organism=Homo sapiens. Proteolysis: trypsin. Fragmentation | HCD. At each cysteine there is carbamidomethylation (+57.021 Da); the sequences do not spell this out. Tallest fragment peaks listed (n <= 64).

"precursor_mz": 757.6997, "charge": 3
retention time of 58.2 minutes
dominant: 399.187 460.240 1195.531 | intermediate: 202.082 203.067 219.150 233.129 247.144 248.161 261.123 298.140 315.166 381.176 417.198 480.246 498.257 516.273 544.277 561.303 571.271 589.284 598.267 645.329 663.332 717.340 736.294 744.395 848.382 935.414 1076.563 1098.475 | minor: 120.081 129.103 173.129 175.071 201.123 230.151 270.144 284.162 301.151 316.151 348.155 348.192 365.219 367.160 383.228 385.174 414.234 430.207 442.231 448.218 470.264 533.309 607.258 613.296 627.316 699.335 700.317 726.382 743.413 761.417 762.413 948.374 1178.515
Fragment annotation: y2 +TK 248.161 | y4 +PD 460.240 | y5 +E 589.284 | y6 +Q 717.340 | y7 +M 848.382 | y8 +S 935.414 | y9 +Y 1098.475 | y10 +P 1195.531 | y10^2 598.267 | b2 +DS 203.067 | b3 +I 316.151 | b4 +T 417.198 | b5 +V 516.273 | b6 +F 663.332 | b7 +V 762.413 | b10 +SNL 1076.563 | y1-18 129.103 | y2-18 230.151 | y4-18 442.231 | y5-18 571.271 | y6-18 699.335 | y6-17 700.317 | y10-17 1178.515 | b3-18 298.140 | b4-18 399.187 | b5-18 498.257 | b6-18 645.329 | b7-18 744.395 | a2 175.071 | int SI-28 173.129 | int SI 201.123 | int SN 202.082 | int VF-28 219.150 | int PY-28 233.129 | int VF 247.144 | int PY 261.123 | int VSN 301.151 | int SNL 315.166 | int PYS 348.155 | int TVF 348.192 | int VSNL 414.234 | int FVSN 448.218 | int PYSMQ 607.258 | int PYSMQE 736.294 | immonium F 120.081
Sequence: DSITVFVSNLPYSMQEPDTK
P(correct): 99%
Runners-up: n/a
PTMs: none
Elemental formula: C100H155N23O35S
Calculated mass: 2270.0777 Da
Precursor error: -0.2 ppm
Cleavages seen: 14 of 19
Protein match: Spliceosome associated factor 3, U4/U6 recycling protein (SART3, Q15020)
Protein's organism: Homo sapiens
Observed mass: 2270.077 Da